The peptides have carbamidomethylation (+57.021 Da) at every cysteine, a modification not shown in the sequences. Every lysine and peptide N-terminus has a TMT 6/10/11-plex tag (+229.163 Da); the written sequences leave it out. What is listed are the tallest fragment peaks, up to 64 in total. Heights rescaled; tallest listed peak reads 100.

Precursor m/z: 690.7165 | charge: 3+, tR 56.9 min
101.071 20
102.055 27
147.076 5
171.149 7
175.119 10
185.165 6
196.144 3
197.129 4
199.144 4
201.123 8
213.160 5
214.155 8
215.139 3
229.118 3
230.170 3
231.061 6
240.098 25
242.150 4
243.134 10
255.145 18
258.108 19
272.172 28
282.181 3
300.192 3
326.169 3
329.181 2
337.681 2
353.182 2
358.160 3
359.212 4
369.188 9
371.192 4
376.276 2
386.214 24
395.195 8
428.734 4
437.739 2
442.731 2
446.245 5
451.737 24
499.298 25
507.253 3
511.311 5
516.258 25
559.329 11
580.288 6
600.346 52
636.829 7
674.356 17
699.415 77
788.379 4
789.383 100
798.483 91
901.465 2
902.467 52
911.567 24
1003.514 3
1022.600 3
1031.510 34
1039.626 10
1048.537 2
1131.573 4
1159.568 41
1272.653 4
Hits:
1) ESLDDLEQIVVTLNPR [99%]
Calculated mass: 2069.1207 Da
Mass error: +3.3 ppm
Explained intensity: 89%
Cleavages seen: 15 of 15
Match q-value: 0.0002
From protein: Cyclic nucleotide-binding domain-containing protein (DQK91_00390, A0A6P1ZPJ3)
Location: 66-81
Taxon: Oceanidesulfovibrio marinus
Precursor neutral mass: 2069.128 Da
Order not shown by the fragments: none
Peak assignments:
immonium Q	101.071
immonium E	102.055
int. VV-CO	171.149
y1+	175.119
int. IV-CO	185.165
int. TL-H2O	197.129
int. VV	199.144
int. SL	201.123
int. IV	213.160
int. QI-CO	214.155
int. TL	215.139
int. LD	229.118
tag ion	230.170
int. DD	231.061
int. EQ-H2O	240.098
int. QI	242.150
int. LE	243.134
y2-NH3+	255.145
int. EQ	258.108
y2+	272.172
int. VVT-H2O	282.181
int. VVT	300.192
int. TLN	329.181
int. LEQ-H2O	353.182
int. DLE	358.160
b1+	359.212
y3-NH3+	369.188
int. LEQ	371.192
y3+	386.214
b2+	446.245
y4+	499.298
y9-H2O++	511.311
b3+	559.329
y5+	600.346
b4+	674.356
y6+	699.415
b5+	789.383
y7+	798.483
b6+	902.467
y8+	911.567
a7+	1003.514
y9-NH3+	1022.600
b7+	1031.510
y9+	1039.626
a8+	1131.573
b8+	1159.568
b9+	1272.653

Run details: Material from Oceanidesulfovibrio marinus was analysed. Conditions of this sample: run type: fraction series; strain: CS1; material: cells. Cleaved with trypsin. Precursors were fragmented using HCD; instrument: Q Exactive Plus.